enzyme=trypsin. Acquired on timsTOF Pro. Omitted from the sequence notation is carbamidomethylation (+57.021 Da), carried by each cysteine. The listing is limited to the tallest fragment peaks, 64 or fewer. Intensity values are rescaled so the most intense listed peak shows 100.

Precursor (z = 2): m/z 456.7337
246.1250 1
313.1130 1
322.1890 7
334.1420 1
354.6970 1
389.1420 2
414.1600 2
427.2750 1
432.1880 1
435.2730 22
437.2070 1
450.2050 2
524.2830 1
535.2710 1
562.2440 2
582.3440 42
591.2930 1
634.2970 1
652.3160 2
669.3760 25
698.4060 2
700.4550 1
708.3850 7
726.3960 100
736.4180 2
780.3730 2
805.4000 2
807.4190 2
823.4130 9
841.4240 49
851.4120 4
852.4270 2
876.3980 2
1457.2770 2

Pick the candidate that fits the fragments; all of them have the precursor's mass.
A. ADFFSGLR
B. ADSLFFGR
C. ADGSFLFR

The answer is C. Count of matched b and y ions: 3 for A, 2 for B and 6 for C.

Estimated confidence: high, 99%
Fragment matches: {"322.19": "y2", "435.27": "y3", "582.34": "y4", "669.38": "y5", "726.40": "y6", "841.42": "y7", "708.39": "y6-18", "354.70": "y6-18^2", "823.41": "y7-18", "313.11": "b4-18"}